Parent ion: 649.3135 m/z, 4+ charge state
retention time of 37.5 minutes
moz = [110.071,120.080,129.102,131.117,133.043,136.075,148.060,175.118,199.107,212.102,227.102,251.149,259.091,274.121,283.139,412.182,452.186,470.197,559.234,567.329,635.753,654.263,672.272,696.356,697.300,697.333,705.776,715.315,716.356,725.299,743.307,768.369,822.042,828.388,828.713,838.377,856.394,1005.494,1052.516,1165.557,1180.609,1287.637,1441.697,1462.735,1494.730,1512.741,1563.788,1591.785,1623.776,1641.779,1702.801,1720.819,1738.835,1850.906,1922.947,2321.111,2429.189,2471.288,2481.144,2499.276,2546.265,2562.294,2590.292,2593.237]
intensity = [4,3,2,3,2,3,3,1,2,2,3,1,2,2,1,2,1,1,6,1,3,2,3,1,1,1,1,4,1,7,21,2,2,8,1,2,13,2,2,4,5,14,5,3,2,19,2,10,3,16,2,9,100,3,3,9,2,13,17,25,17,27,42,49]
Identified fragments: y1+ +E at 148.060, y5+ at 559.234, y12+ at 1441.697, y13+ +A at 1512.741, y14+ +E at 1641.779, y15+ +P at 1738.835, y17+ +AL at 1922.947, y18++ +S at 1005.494, y19+++ +H at 716.356, y21+ +SS at 2321.111, y22+ +C(cam) at 2481.144, b2+ +LC(cam) at 274.121, b6+ at 672.272, b7+ +A at 743.307, b8+ +L at 856.394, y2-H2O+ at 259.091, y13-H2O+ at 1494.730, y14-H2O+ at 1623.776, y15-H2O+ at 1720.819, b6-H2O+ at 654.263, b7-H2O+ at 725.299, b8-H2O+ at 838.377, a7+ at 715.315, internal PE-CO at 199.107, internal PN at 212.102, internal PE at 227.102, internal PNA at 283.139, internal PNAE at 412.182, imm H at 110.071, imm C(cam) at 133.043
Possible identities:
#1 LC(cam)SSHSALPEALRPVC(cam)EKPNAEE - 99%
PTMs: carbamidomethylation on C2 and carbamidomethylation on C16; Formula: C108H176N32O38S2; Monoisotopic mass: 2593.2265 Da; Mass error: -0.6 ppm; Share of listed intensity explained: 51%; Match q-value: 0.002; Protein's organism: Mus musculus; Order taken from the database: L12-K18, P19-E22

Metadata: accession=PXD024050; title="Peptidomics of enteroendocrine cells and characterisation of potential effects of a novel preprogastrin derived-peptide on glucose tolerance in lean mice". The analysed material came from Mus musculus. Note that the peptides were measured with no protease digestion. Mass spectrometer used: Q Exactive.